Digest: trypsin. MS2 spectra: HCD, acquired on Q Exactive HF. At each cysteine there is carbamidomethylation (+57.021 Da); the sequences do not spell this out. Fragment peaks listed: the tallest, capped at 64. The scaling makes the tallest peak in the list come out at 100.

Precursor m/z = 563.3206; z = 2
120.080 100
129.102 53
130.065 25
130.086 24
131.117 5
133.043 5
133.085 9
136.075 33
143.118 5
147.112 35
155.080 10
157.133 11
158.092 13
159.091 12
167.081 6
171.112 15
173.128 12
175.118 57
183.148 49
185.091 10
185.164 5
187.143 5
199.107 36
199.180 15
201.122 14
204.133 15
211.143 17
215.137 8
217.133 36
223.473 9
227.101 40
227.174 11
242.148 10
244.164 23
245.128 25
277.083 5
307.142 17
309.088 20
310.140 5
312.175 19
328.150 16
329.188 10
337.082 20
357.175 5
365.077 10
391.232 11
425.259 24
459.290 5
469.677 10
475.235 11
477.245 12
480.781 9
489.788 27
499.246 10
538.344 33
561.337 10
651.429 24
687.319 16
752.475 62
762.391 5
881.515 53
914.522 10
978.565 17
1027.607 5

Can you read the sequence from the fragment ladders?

A neutral mass of 1124.627 Da follows from the precursor at m/z 563.3206 with charge 2+.

y series, C-terminal end first, starting from the mass of water plus a proton (19.018):
y1 175.118: +156.100 = R
y2 312.175: +137.057 = H
y3 425.259: +113.084 = L/I
y4 538.344: +113.085 = L/I
y5 651.429: +113.085 = L/I
y6 752.475: +101.046 = T
y7 881.515: +129.040 = E
y8 978.565: +97.050 = P
From the end of the y ladder to the whole peptide (MH+): 147.07 = F

The peptide assignment is FPETLLLHR, for which the calculated mass is 1124.634 Da. The masses do not tell L from I, so that choice is not read from the ladders.

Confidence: 99%
Assignments: 120.080: imm. F; 158.092: y1-NH3+; 175.118: y1+; 187.143: int. TL-CO; 199.107: int. PE-CO; 199.180: int. LL-CO; 215.137: int. TL; 217.133: a2+; 227.101: int. PE; 227.174: int. LL; 245.128: b2+; 310.140: int. PET-H2O; 312.175: y2+; 328.150: int. PET; 425.259: y3+; 480.781: y8-H2O++; 489.788: y8++; 538.344: y4+; 651.429: y5+; 752.475: y6+; 881.515: y7+; 978.565: y8+